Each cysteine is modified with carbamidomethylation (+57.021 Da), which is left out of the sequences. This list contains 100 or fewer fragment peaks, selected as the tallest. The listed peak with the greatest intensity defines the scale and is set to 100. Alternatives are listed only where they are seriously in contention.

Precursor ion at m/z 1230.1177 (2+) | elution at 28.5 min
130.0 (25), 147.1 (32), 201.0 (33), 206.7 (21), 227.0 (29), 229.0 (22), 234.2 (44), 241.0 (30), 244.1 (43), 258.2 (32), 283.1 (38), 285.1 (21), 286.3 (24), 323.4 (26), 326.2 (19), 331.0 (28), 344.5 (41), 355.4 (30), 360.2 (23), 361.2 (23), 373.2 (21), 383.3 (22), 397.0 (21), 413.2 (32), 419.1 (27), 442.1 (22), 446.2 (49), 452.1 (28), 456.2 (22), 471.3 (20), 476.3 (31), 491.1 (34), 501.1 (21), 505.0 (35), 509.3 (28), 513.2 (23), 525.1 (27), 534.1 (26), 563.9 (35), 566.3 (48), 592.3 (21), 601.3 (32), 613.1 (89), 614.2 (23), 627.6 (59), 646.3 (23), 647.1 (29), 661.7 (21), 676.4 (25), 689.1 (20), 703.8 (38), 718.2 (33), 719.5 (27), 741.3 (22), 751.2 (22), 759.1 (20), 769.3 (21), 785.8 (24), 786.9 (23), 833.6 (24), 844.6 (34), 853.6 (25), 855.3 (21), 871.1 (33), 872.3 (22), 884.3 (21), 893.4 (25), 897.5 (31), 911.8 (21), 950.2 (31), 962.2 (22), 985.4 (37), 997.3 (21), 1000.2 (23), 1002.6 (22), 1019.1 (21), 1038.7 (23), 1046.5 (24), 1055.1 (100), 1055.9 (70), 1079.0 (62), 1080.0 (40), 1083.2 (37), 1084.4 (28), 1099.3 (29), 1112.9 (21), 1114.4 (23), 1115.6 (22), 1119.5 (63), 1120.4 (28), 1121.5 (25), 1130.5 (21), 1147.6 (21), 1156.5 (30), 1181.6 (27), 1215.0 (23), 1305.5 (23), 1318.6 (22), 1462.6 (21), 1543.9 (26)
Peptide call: SIFGENALANLSIEKPVDDPDSK, firm
Modifications: none
Molecular formula: C107H171N27O39
Calculated mass: 2458.2227 Da
Mass error: -0.8 ppm
Matched intensity: 12%
Protein's organism: Drosophila melanogaster
Order not fixed by the main ion series: S1-I2, F3-E5, N6-A7, L8-L11, S12-V17, P20-D21
Peak assignments:
130.0  y1-NH3
147.1  y1
201.0  b2
234.2  y2
446.2  y4
534.1  b5
676.4  y6
719.5  b7
855.3  y8-NH3
871.1  y16^2
950.2  b18^2
1130.5  b11

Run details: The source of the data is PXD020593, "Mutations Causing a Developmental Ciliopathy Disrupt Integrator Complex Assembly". Species listed for the study: Drosophila melanogaster and Homo sapiens. Experimental condition: strain: S2. The proteins had been digested by trypsin. Note that the instrument was Orbitrap Fusion. The fragment scans are low resolution (about ±0.5 m/z).